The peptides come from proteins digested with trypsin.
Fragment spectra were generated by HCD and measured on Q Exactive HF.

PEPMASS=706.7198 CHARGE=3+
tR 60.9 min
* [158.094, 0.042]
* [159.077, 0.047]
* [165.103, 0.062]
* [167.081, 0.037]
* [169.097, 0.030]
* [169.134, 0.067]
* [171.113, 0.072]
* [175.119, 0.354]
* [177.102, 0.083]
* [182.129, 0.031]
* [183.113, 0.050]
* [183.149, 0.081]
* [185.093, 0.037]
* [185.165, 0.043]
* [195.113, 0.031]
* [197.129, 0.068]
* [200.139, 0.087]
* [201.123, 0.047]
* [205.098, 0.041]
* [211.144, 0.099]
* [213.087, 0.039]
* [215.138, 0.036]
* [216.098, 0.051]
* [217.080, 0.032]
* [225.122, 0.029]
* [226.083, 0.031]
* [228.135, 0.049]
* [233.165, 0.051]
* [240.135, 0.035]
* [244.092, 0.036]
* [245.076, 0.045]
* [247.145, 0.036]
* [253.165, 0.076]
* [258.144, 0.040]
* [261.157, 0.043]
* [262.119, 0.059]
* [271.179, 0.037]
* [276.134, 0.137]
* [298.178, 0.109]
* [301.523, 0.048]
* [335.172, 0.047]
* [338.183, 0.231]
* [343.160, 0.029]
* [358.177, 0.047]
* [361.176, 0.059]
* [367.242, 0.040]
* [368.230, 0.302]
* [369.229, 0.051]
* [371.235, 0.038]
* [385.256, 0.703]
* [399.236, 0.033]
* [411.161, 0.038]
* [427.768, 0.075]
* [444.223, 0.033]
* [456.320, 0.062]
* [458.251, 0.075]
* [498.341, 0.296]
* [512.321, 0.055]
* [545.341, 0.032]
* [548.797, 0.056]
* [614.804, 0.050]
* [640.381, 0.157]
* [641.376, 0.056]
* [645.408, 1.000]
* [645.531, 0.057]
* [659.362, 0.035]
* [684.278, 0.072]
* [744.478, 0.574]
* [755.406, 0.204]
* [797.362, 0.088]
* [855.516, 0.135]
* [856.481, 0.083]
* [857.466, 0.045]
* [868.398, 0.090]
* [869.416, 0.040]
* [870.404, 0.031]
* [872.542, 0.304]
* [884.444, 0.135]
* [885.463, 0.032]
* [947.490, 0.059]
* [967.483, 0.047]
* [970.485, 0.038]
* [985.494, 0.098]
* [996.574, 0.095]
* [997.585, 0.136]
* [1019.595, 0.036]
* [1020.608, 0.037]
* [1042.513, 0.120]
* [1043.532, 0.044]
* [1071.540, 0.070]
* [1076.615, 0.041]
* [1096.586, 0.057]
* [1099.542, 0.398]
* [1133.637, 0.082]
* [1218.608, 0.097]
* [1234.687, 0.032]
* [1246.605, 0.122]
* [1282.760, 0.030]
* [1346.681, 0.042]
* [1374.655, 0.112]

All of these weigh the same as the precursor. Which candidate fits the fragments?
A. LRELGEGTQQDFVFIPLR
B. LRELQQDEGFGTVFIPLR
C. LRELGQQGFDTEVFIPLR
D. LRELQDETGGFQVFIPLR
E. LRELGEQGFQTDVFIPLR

Candidate D. Matched b and y ions by option: 9 for A, 9 for B, 8 for C, 20 for D and 8 for E.

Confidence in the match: 99%
Marked peaks: y5 (645.408), y3 (385.256), y6 (744.478), b10 (1099.542), y1 (175.119), y7 (872.542), y3-NH3 (368.230), y4 (498.341), b6 (755.406), b5 (640.381), FQ internal (276.134), b7 (884.444), y7-NH3 (855.516), b11 (1246.605), b9 (1042.513), b12 (1374.655), IP internal (211.144), b8 (985.494), a11 (1218.608), QV-CO internal (200.139), GF-CO internal (177.102), y10 (1133.637), IP-CO internal (183.149), b2-NH3 (253.165), a10 (1071.540), GGF internal (262.119), b4 (512.321), TGG internal (216.098), b11-H2O^2 (614.804), QV internal (228.135), b8-H2O (967.483), TG internal (159.077), DE internal (245.076), y1-NH3 (158.094), GF internal (205.098), y9 (1076.615), a3 (371.235), y2-NH3 (271.179), QD internal (244.092), VF internal (247.145), y8 (1019.595), b3 (399.236), DE-CO internal (217.080), y11 (1234.687)